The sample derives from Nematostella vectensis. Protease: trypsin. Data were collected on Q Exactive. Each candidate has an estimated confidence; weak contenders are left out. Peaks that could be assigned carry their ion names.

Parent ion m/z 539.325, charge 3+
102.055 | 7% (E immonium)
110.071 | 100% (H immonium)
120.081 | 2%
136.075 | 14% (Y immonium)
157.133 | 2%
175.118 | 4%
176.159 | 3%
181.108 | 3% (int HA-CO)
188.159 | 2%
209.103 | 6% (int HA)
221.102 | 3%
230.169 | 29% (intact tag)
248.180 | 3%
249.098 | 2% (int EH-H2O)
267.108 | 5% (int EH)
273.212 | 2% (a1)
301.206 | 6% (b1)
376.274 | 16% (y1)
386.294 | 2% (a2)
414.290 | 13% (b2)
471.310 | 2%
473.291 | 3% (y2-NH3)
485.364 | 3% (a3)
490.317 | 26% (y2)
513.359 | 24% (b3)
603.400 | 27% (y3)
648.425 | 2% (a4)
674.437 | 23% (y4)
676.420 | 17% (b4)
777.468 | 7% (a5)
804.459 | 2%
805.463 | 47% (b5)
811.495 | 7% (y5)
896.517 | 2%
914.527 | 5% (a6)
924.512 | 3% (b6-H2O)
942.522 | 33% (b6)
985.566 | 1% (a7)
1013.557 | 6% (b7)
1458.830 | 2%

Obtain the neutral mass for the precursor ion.
Applying (m/z − 1.00728) × 3 yields 1614.953 Da.

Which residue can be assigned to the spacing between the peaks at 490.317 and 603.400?
For a gap of 113.083, the match is leucine or isoleucine (L/I), with residue mass 113.084.

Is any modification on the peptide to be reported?
Yes, the peptide is modified: a TMT 6/10/11-plex tag on the N-terminus and a TMT 6/10/11-plex tag on K10.

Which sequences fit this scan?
{"[TMT6plex]-ALVYEHAINK[TMT6plex]": "99%"}

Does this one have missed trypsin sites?
None were missed.